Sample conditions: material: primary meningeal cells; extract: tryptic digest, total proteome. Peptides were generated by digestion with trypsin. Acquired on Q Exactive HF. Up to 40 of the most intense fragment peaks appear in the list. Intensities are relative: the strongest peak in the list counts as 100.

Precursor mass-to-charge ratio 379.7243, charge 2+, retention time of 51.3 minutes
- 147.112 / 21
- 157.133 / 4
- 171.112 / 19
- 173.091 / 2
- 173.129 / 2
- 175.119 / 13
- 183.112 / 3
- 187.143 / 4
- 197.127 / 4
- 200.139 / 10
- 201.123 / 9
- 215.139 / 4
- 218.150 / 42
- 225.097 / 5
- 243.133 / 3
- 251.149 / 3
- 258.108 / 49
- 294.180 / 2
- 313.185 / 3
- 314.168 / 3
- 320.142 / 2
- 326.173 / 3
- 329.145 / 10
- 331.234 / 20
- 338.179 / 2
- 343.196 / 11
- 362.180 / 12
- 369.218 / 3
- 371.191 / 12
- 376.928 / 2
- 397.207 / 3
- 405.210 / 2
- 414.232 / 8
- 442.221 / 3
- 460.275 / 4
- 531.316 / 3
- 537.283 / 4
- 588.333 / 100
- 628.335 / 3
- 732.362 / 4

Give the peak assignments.
y1: 147.11
y2: 218.15
y3: 331.23
y4: 460.28
y5: 531.32
y6: 588.33
b2: 171.11
y2-17: 201.12
a3: 200.14
internal-EI-28: 215.14
internal-EI: 243.13
internal-GAE: 258.11
internal-AEI: 314.17
internal-LGAE: 371.19

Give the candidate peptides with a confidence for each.
GLGAEIAK
Posterior probability: 0.99